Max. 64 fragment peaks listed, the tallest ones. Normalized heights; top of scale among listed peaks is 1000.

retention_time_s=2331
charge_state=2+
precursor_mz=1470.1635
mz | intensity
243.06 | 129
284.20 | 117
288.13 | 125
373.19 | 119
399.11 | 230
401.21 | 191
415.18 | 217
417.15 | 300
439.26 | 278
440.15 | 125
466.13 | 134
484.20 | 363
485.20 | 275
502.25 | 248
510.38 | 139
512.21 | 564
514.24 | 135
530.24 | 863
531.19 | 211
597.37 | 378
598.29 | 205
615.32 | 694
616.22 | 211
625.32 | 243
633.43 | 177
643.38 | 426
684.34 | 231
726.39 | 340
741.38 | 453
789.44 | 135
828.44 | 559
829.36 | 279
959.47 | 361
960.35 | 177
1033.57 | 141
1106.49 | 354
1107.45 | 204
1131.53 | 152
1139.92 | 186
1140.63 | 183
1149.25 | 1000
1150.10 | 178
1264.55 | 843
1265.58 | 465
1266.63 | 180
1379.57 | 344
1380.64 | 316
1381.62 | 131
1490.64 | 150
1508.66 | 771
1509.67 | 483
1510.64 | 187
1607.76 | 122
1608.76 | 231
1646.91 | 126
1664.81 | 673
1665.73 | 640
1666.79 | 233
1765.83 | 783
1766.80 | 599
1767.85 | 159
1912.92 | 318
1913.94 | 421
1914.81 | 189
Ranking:
1) LEGDDIPVSTFTGVEDGTFMSGSSAYEK | 0.99
Matched intensity: 73% | Order taken from the database: L1-E2, G3-D4, P7-T10, G17-T18, Y26-K28
Explained peaks: b2 = 243.06; b4 = 415.18; y3 = 439.26; a5 = 502.25; y4 = 510.38; b5-H2O = 512.21; b5 = 530.24; b5 iso1 = 531.19; y5 = 597.37; a6 = 615.32; b6-H2O = 625.32; b6 = 643.38; y6 = 684.34; y7 = 741.38; y8 = 828.44; y8 iso1 = 829.36; y9 = 959.47; y9 iso1 = 960.35; y10 = 1106.49; y10 iso1 = 1107.45; y22++ = 1149.25; y12 = 1264.55; y12 iso1 = 1265.58; y13 = 1379.57; y13 iso1 = 1380.64; y14-H2O = 1490.64; y14 = 1508.66; y14 iso1 = 1509.67; y15 = 1607.76; y16 = 1664.81; y16 iso1 = 1665.73; y17 = 1765.83; y17 iso1 = 1766.80; y18 = 1912.92; y18 iso1 = 1913.94

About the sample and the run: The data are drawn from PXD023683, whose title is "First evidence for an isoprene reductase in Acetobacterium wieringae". Sample details: organism: enrichment culture (Acetobacterium wieringae and Comamonas sp.); material: cells; medium: H2/bicarbonate minimal medium; treatment: no isoprene; time: 10 days. Digestion protease: trypsin. Run on Orbitrap Fusion Lumos, fragmented with HCD. Expect fragment mass errors of up to 0.5 m/z.